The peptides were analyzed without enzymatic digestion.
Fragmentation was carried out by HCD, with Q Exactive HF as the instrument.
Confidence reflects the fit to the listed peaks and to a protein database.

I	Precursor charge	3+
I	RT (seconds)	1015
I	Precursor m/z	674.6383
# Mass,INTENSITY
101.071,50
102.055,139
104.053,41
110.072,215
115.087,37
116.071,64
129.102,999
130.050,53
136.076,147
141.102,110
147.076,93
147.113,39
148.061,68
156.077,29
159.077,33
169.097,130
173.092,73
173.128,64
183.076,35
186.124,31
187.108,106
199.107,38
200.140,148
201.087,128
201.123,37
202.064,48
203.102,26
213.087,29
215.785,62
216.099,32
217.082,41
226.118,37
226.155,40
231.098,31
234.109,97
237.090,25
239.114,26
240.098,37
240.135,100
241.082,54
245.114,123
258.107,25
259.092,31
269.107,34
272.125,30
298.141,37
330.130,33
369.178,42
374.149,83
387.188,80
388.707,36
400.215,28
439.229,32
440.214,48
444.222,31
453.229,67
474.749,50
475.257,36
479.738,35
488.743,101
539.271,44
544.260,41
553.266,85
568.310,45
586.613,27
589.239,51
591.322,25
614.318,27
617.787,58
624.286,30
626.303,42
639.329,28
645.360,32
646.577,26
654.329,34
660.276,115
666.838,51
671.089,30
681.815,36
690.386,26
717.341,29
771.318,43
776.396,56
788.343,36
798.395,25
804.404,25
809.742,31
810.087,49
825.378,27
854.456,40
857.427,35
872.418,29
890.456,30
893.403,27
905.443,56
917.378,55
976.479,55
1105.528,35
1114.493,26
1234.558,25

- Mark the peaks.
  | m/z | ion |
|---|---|
| 237.09 | y2 +MS |
| 374.15 | y3 +H |
| 589.24 | y5 +NT |
| 660.28 | y6 +A |
| 788.34 | y7 +Q |
| 917.38 | y8 +E |
| 776.40 | b6 |
| 388.71 | b6(2+) |
| 905.44 | b7 +E |
| 453.23 | b7(2+) |
| 976.48 | b8 +A |
| 488.74 | b8(2+) |
| 1105.53 | b9 +E |
| 553.27 | b9(2+) |
| 1234.56 | b10 +E |
| 617.79 | b10(2+) |
| 681.82 | b11(2+) +Q |
| 717.34 | b12(2+) +A |
| 893.40 | b15(2+) +NTH |
| 771.32 | y7-17 |
| 444.22 | b7-18(2+) |
| 479.74 | b8-18(2+) |
| 544.26 | b9-18(2+) |
| 330.13 | internal-AEE |
| 101.07 | Imm-Q |
| 102.06 | Imm-E |
| 104.05 | Imm-M |
| 110.07 | Imm-H |
| 136.08 | Imm-Y |

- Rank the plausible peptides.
    YKRQAEEAEEQANTHMS: confident, 99%